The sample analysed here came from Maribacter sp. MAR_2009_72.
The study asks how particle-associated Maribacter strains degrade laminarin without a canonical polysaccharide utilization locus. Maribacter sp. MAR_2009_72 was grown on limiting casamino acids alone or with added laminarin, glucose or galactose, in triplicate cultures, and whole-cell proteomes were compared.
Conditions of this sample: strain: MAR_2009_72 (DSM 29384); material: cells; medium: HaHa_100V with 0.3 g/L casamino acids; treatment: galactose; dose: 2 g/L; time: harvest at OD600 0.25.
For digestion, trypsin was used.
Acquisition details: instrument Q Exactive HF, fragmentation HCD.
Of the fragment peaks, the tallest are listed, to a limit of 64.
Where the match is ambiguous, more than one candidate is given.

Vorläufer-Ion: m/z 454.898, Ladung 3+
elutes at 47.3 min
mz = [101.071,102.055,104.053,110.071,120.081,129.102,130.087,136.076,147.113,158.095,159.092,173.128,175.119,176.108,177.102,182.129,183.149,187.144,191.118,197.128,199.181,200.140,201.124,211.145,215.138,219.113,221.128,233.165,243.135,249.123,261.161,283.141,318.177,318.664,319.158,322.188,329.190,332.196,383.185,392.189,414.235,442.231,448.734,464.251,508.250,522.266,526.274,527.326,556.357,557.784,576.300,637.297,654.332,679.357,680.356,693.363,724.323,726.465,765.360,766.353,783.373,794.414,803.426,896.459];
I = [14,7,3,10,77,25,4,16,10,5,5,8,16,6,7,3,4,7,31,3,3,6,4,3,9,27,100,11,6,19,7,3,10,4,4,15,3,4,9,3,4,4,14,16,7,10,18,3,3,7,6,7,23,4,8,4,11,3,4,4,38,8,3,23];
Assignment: TFAFLEQAHE(me)R
Assignment confidence: 90%
Elemental formula: C62H91N17O18 | Calculated monoisotopic mass: 1361.6728 Da | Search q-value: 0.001
Assigned peaks: 101.071 [immonium Q], 102.055 [immonium E], 110.071 [immonium H], 120.081 [immonium F], 158.095 [y1-NH3], 175.119 [y1], 191.118 [internal-FA-CO], 215.138 [internal-LE-CO], 219.113 [internal-FA], 221.128 [a2], 233.165 [internal-FL-CO], 243.135 [internal-LE], 249.123 [b2], 261.161 [internal-FL], 318.177 [y2], 318.664 [y5-H2O^2], 319.158 [y5-NH3^2], 332.196 [internal-AFL], 383.185 [y6-H2O^2], 392.189 [y6^2], 442.231 [internal-LEQA], 448.734 [y7^2], 522.266 [y8^2], 526.274 [y4], 557.784 [y9^2], 654.332 [y5], 765.360 [y6-H2O], 766.353 [y6-NH3], 783.373 [y6], 896.459 [y7]